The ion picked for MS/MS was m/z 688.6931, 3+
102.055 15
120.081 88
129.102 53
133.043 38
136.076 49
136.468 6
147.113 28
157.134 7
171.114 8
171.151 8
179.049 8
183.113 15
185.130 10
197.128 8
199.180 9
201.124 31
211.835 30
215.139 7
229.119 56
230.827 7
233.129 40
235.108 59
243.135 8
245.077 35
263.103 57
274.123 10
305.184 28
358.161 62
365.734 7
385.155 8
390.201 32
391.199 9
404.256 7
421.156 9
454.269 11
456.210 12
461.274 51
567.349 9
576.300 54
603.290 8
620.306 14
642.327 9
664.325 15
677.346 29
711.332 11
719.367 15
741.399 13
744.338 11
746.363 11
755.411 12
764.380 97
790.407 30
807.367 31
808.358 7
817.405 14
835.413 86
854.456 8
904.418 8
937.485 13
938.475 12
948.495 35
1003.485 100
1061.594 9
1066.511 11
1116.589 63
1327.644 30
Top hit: DFVGMKEPVLLASTDGVGTK
Reliability: 99%
Formula: C91H150N22O30S
Calculated mass: 2063.0609 Da
Precursor error: -1.7 ppm
Explained intensity: 57%
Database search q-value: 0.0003
Source protein: Phosphoribosylformylglycinamidine cyclo-ligase (purG, Q18CW2)
Position in protein: 48-67
Protein's organism: Clostridioides difficile
Observed mass: 2063.057 Da
Peak identities: 147.113 [y1+], 305.184 [y3+], 404.256 [y4+], 461.274 [y5+], 576.300 [y6+], 677.346 [y7+], 764.380 [y8+], 835.413 [y9+], 948.495 [y10+], 1061.594 [y11+], 263.103 [b2+], 807.367 [b7+], 904.418 [b8+], 1003.485 [b9+], 1116.589 [b10+], 129.102 [y1-H2O+], 746.363 [y8-H2O+], 817.405 [y9-H2O+], 642.327 [b12-NH3++], 235.108 [a2+], 157.134 [internal LA-CO], 185.130 [internal LA], 197.128 [internal PV], 454.269 [internal KEPV], 102.055 [imm. E], 120.081 [imm. F]

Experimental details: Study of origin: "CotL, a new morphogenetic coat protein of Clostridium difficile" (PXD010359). Sample species: Clostridioides difficile 630. Digestion enzyme: trypsin. Fragmentation was carried out by HCD, with Q Exactive HF as the instrument.